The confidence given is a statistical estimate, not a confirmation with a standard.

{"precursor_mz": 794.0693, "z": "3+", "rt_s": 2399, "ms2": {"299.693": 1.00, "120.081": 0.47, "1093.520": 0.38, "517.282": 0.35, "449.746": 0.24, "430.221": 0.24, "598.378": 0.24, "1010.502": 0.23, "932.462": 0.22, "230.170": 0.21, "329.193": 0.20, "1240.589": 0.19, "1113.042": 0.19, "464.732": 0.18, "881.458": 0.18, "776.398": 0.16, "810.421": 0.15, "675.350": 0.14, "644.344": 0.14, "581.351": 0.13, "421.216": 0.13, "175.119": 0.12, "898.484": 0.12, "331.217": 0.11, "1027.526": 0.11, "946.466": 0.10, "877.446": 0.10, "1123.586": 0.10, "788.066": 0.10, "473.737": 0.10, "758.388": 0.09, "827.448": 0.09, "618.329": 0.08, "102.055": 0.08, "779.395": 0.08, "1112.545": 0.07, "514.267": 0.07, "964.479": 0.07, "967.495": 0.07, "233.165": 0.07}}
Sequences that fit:
- [+229.1629]-TADTGTTSEFIEAGGDIRGPR (0.99)
Chemical formula: C97[13C]4H163N28[15N]O37
Protein match: Fibrinogen alpha chain (Fga, P06399)
Position in protein: 19-39
Taxon: Rattus norvegicus
Peaks accounted for: 175.119 y1; 329.193 y3; 598.378 y5; 299.693 y5^2; 827.448 y8; 898.484 y9; 449.746 y9^2; 1027.526 y10; 514.267 y10^2; 644.344 y12^2; 932.462 y18^2; 331.217 b1; 517.282 b3; 618.329 b4; 675.350 b5; 776.398 b6; 877.446 b7; 964.479 b8; 1093.520 b9; 1240.589 b10; 581.351 y5-NH3; 810.421 y8-NH3; 881.458 y9-NH3; 1010.502 y10-NH3; 1123.586 y11-NH3; 758.388 b6-H2O; 946.466 b8-H2O; 788.066 parent-H2O^3; 102.055 imm. E; 120.081 imm. F; 230.170 intact tag

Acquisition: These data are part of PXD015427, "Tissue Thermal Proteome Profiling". The sample originates from Rattus norvegicus. Protein digestion was performed with trypsin. Which instrument and fragmentation? Q Exactive and HCD.